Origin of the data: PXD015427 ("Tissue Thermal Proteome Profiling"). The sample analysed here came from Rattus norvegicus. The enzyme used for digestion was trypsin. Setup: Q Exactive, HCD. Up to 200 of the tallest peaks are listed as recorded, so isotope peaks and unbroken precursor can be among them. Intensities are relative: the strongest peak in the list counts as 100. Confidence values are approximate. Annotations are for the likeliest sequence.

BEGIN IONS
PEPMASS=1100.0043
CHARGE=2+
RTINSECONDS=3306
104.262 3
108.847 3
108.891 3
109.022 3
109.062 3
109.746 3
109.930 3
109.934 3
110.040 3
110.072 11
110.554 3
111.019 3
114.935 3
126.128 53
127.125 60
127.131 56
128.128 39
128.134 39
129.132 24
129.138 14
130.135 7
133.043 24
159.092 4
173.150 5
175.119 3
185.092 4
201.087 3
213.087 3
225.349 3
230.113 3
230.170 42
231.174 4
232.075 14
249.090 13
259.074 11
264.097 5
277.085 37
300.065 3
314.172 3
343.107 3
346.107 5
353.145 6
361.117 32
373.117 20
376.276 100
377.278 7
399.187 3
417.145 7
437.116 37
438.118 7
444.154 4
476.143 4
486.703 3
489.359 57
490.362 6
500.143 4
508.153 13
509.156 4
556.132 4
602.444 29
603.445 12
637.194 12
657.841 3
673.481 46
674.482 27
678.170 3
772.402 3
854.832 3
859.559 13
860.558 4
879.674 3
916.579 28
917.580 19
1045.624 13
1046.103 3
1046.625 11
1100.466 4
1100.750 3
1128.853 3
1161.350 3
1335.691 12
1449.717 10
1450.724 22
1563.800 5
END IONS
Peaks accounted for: 376.276 = y(1)+ +K(tmt); 489.359 = y(2)+ +L; 602.444 = y(3)+ +L; 673.481 = y(4)+ +A; 859.559 = y(5)+ +W; 916.579 = y(6)+ +G; 1045.624 = y(7)+ +E; 1449.717 = y(10)+ +DC(cam)E; 277.085 = b(2)+ +M(ox)E; 437.116 = b(3)+ +C(cam); 508.153 = b(4)+ +A; 637.194 = b(5)+ +E; 213.087 = b(2)-CH4SO+; 259.074 = b(2)-H2O+; 373.117 = b(3)-CH4SO+; 444.154 = b(4)-CH4SO+; 249.090 = a(2)+; 201.087 = int(AE); 232.075 = int(C(cam)A); 314.172 = int(AEI); 343.107 = int(EC(cam)A-H2O); 361.117 = int(EC(cam)A); 476.143 = int(C(cam)EEG); 133.043 = Imm-C(cam); 159.092 = Imm-W; 230.170 = tag ion; 126.128 = tag reporter; 127.125 = tag reporter; 127.131 = tag reporter; 128.128 = tag reporter; 128.134 = tag reporter; 129.132 = tag reporter; 129.138 = tag reporter; 130.135 = tag reporter; 231.174 = tag ion M+1; 377.278 = y(1)+ M+1; 438.118 = b(3)+ M+1; 490.362 = y(2)+ M+1; 509.156 = b(4)+ M+1; 603.445 = y(3)+ M+1; 674.482 = y(4)+ M+1; 860.558 = y(5)+ M+1; 917.580 = y(6)+ M+1; 1046.625 = y(7)+ M+1
Top candidate: M(ox)EC(cam)AEIDC(cam)EEGWALLK(tmt) 99%
PTMs: oxidation on M1, carbamidomethylation on C3, carbamidomethylation on C8 and a TMT 6/10/11-plex tag on K16
Molecular formula: C90[13C]4H148N21[15N]O32S3
Calculated monoisotopic mass: 2197.9897 Da
Matched intensity: 85%
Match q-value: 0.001
Neutral mass: 2197.994 Da
Stretches of unproven order: M1-E2, D7-E9